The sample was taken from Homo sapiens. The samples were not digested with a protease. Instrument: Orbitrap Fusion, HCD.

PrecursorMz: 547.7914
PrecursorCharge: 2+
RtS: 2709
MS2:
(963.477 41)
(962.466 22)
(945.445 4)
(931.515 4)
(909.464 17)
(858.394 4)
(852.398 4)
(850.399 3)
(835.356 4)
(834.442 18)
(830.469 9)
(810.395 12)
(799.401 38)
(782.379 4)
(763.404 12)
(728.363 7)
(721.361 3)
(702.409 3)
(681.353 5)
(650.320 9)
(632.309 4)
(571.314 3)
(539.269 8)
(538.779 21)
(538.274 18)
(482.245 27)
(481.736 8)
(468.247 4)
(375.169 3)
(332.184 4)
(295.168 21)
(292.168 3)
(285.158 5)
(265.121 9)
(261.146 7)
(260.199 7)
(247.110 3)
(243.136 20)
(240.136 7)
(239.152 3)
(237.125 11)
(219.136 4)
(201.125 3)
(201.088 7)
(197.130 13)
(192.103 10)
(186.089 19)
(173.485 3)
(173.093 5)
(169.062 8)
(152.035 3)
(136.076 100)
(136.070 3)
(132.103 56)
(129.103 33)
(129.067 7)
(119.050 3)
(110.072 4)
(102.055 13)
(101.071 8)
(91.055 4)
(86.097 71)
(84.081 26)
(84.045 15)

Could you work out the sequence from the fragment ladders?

The precursor ion at m/z 547.7914 carries charge 2+, so its neutral mass is 1093.568 Da.

y ladder (C-terminus first), start = water + proton (19.018):
y1 132.103: +113.085 = L/I
y2 261.146: +129.043 = E
y3 332.184: +71.038 = A
y(n) 702.409: +370.225 = residues left unassigned
y(n) 830.469: +128.060 = Q
y(n) 931.515: +101.046 = T
Gap from the last y ion to MH+: 163.06 = Y

Reading from the N-terminal end, the b series starts at a proton (1.007):
b2 265.121: +264.114 = a gap that fits T + Y (order open)
b(n) 650.320: +385.199 = residues left unassigned
b(n) 763.404: +113.084 = L/I
b(n) 834.442: +71.038 = A
b(n) 963.477: +129.035 = E
The whole peptide (MH+ - H2O) lies 113.09 above the last b ion, matching L/I

From b 650.320, y 702.409 and the neutral mass: 257.15 = a gap that fits E + K, or R + T (order open)

So far the sequence reads YTQ<gap 257.15>LAEL, with masses in place of the unread parts. Leu and Ile weigh the same, so both are written L.

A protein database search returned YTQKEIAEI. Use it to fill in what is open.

KE accounts for the 257.15 gap (calc. 257.138).
Calculated mass 1093.566 Da; observed 1093.568 Da.

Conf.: very high
Identified fragments: 132.103 y1 | 261.146 y2 | 332.184 y3 | 702.409 y6 | 830.469 y7 | 931.515 y8 | 265.121 b2 | 650.320 b5 | 763.404 b6 | 834.442 b7 | 963.477 b8 | 482.245 b8 2+ | 243.136 y2-H2O | 247.110 b2-H2O | 375.169 b3-H2O | 632.309 b5-H2O | 237.125 a2 | 173.093 internal-AE-CO | 201.088 internal-AE | 84.045 Imm-E-H2O | 84.081 Imm-K-NH3 | 86.097 Imm-L/I | 101.071 Imm-Q | 102.055 Imm-E | 136.076 Imm-Y